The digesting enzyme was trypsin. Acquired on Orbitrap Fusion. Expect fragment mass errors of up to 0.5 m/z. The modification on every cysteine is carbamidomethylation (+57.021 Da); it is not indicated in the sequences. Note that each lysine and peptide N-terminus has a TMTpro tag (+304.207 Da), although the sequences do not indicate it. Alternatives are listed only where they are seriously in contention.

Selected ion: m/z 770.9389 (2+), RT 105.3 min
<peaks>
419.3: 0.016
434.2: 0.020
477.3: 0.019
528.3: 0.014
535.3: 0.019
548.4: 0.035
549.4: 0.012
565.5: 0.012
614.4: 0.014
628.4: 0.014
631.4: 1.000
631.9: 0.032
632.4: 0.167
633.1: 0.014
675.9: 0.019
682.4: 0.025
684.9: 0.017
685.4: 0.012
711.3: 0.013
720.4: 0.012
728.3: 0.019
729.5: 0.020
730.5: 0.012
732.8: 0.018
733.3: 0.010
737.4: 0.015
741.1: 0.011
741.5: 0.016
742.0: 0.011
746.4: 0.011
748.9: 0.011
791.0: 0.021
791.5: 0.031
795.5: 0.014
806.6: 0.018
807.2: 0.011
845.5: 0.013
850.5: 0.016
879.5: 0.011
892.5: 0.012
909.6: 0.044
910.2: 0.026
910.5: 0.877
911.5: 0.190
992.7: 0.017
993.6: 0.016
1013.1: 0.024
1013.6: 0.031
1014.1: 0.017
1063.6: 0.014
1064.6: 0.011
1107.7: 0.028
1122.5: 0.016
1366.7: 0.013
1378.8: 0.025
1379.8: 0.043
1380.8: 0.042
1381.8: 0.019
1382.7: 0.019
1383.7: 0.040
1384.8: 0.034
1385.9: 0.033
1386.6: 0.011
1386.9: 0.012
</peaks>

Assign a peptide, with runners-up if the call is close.
ETFLDPFVLR
Reliability: 99%

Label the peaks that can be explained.
b1 (434.2); y5 (631.4); b3 (682.4); y6-17 (729.5); y6-17 M+1 (730.5); b5 (910.5); b5 M+1 (911.5); y9 (1107.7)

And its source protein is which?
Receptor-type tyrosine-protein phosphatase gamma (PTPRG, F7EHH7), residues 230 to 239; it is shared, with other genes numbering 1.

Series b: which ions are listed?
b1, b3 and b5.

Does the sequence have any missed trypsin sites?
Zero.

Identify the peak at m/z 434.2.
The ion b1 gives the peak at m/z 434.2; it corresponds to the first residue (E), charge 1+.